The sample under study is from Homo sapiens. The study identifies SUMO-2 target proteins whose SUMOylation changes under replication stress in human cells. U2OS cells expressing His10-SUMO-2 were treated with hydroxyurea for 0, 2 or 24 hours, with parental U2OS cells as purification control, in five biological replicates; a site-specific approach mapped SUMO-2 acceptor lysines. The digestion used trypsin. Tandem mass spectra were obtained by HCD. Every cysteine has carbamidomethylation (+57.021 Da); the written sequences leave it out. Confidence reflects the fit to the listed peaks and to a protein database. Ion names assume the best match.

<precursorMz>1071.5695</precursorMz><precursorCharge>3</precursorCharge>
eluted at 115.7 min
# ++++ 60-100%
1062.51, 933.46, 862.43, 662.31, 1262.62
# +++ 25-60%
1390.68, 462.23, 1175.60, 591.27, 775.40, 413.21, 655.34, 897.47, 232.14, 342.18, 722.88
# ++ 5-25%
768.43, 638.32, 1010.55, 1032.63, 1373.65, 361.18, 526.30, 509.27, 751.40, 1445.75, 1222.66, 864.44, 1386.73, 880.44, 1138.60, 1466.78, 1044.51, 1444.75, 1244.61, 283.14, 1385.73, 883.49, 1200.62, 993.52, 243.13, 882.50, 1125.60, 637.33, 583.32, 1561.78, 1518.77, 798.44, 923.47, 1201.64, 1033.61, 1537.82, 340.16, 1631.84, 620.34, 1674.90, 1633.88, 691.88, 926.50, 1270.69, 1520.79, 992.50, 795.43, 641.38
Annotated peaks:
- y2, 232.14
- y3, 361.18
- y4, 462.23
- y5, 591.27
- y6, 662.31
- y7, 775.40
- y8, 862.43
- y9, 933.46
- y10, 1062.51
- y11, 1175.60
- y12, 1262.62
- y13, 1390.68
- y14, 1561.78
- y12-18, 1244.61
- y13-17, 1373.65
- y16-18^2, 864.44
- b5-18, 509.27
- b7-18, 751.40
- b8-18, 880.44
- b9-18, 993.52
- b14-18, 1520.79
- b15-18, 1633.88
- b18-18^2, 1010.55
- internal LE, 243.13
Leading candidate: N[Deamidated]VQALEIELQSQLALK[Carbamyl]QSLEASLAETEGR, good, 90%
Explained intensity: 61% | Cleavages seen: 13 of 28 | From protein: Keratin, type I cytoskeletal 10 (KRT10, P13645) | Taxon: Homo sapiens | Residues the ladder does not order: N1-L15, G28-R29